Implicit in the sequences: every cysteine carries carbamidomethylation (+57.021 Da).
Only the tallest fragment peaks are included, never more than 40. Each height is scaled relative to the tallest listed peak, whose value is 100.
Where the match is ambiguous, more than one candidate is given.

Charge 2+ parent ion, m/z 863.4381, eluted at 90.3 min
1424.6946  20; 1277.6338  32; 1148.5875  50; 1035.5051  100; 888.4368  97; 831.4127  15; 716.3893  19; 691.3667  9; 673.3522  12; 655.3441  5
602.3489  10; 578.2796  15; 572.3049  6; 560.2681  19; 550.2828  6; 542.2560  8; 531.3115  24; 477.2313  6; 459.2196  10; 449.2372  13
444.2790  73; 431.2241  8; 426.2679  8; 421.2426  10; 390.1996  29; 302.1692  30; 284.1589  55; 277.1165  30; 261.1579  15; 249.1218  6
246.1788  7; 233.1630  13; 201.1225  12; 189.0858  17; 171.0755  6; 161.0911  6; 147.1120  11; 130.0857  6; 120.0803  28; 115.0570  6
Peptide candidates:
  TSLFELFGDNASPTVK	99%
Chemical formula: C78H120N18O26
Share of listed intensity explained: 96%
Bonds covered: 13 of 15
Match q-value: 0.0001
Ion assignments: imm F (120.08) | y1-NH3 (130.09) | y1 (147.11) | a2 (161.09) | b2-H2O (171.08) | b2 (189.09) | internal SL (201.12) | internal LF-CO (233.16) | y2 (246.18) | internal FE-CO (249.12) | internal LF (261.16) | internal FE (277.12) | b3-H2O (284.16) | b3 (302.17) | internal LFE (390.20) | a4 (421.24) | y4-H2O (426.27) | b4-H2O (431.22) | y4 (444.28) | b4 (449.24) | internal SLFE (477.23) | y5 (531.31) | a5 (550.28) | b5-H2O (560.27) | b5 (578.28) | y6 (602.35) | b6-H2O (673.35) | b6 (691.37) | y7 (716.39) | y8 (831.41) | y9 (888.44) | y10 (1035.51) | y11 (1148.59) | y12 (1277.63) | y13 (1424.69)

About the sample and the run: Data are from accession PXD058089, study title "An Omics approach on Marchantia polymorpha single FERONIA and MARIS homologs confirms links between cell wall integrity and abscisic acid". The sample under study is from Marchantia polymorpha. Experimental condition: run type: fraction series; material: thallus with rhizoids; pooled conditions: Tak-1, Tak-2, Mpfer-1, Mpmri-1; extract: strong cation exchange fractionation; fraction: SCX fraction 6. The digesting enzyme was trypsin. MS/MS on Q Exactive Plus, fragmentation by HCD.